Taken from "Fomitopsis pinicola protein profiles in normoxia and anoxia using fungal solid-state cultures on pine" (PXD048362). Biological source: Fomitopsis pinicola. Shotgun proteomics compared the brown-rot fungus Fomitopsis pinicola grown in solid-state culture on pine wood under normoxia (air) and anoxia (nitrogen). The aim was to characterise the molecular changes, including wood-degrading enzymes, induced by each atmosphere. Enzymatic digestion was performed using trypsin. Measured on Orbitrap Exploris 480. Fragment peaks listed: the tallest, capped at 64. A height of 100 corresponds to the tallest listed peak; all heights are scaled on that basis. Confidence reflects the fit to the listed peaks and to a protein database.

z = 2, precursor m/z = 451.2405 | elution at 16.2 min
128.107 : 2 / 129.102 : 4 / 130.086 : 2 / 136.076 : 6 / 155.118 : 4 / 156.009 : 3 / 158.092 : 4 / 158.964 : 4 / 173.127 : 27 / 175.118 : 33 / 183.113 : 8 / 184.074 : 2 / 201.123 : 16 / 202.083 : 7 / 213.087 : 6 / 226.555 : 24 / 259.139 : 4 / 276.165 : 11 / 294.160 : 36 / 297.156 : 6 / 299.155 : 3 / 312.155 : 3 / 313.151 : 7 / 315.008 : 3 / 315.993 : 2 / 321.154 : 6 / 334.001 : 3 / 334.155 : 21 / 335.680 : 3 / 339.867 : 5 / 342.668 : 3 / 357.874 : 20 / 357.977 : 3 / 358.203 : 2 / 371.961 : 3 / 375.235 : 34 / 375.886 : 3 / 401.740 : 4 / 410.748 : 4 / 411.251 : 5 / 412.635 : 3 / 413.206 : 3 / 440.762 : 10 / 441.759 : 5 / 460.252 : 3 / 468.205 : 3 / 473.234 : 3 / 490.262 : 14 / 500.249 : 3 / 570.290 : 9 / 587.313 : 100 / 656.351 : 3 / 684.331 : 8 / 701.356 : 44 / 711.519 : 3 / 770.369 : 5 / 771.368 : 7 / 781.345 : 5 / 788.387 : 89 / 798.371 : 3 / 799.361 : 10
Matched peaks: 175.12 (y1), 276.17 (y2), 375.24 (y3), 490.26 (y4), 587.31 (y5), 294.16 (y5++), 701.36 (y6), 788.39 (y7), 201.12 (b2), 158.09 (y1-NH3), 259.14 (y2-NH3), 358.20 (y3-NH3), 473.23 (y4-NH3), 570.29 (y5-NH3), 684.33 (y6-NH3), 342.67 (y6-NH3++), 771.37 (y7-NH3), 183.11 (b2-H2O), 297.16 (b3-H2O), 173.13 (a2), 202.08 (internal SN), 213.09 (internal PD), 312.16 (internal PDV)
Proposed sequence: ISNPDVTR
Confidence: high
Mods: none; Elemental formula: C37H64N12O14; Monoisotopic mass: 900.4665 Da; Mass error: -0.1 ppm; Explained intensity: 70%; Backbone bonds with an ion: 7 of 7